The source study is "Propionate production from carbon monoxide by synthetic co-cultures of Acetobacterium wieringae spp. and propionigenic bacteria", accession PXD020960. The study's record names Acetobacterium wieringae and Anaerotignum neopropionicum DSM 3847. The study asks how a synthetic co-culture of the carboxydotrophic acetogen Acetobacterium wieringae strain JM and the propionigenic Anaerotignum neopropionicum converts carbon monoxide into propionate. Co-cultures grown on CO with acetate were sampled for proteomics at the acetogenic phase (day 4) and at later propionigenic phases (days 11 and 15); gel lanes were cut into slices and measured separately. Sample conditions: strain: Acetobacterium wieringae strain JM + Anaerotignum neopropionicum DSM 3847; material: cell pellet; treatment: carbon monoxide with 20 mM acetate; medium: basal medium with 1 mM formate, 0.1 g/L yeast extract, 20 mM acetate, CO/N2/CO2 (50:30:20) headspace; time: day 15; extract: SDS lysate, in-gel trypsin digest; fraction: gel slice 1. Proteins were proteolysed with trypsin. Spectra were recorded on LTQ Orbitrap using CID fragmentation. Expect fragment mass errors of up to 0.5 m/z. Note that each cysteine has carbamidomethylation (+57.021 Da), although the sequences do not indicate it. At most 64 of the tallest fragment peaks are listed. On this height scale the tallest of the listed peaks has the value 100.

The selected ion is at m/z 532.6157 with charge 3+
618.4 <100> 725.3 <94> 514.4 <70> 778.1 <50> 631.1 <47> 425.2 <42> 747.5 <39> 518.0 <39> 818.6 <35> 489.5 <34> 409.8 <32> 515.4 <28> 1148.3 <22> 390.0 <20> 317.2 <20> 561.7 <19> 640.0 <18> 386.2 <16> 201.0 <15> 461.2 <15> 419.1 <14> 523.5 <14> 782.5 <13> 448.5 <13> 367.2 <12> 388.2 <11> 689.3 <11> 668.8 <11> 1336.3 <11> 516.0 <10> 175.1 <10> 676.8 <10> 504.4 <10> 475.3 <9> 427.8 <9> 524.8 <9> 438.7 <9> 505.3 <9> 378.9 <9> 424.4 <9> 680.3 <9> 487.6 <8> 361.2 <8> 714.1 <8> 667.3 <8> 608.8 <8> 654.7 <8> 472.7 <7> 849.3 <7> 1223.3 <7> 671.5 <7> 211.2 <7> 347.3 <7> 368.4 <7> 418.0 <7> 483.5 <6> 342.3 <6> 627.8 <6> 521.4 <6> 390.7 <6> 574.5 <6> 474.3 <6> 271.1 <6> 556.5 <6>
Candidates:
#1 LM(ox)DAALFAEGLMGLK: strong, 90%
Modified residues: oxidation on M2
Mass error: +9.6 ppm
Matched intensity: 49%
Bonds covered: 7 of 14
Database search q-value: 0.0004
Protein: Acetate CoA-transferase YdiF (ydiF, A0A136WE04)
Protein's organism: Anaerotignum neopropionicum
Neutral mass: 1594.825 Da
Residues the ladder does not order: L1-L6, G10-L11, G13-L14
Marked peaks:
317.2	y3
448.5	y4
618.4	y6
747.5	y7
818.6	y8
409.8	y8^2
483.5	y9^2
390.0	b7^2
849.3	b8
425.2	b8^2
489.5	b9^2
725.3	b14^2
474.3	y9-H2O^2
419.1	a4
518.0	b10^2 or b5
631.1	b6 or b12-H2O^2
668.8	b13^2 or y13^2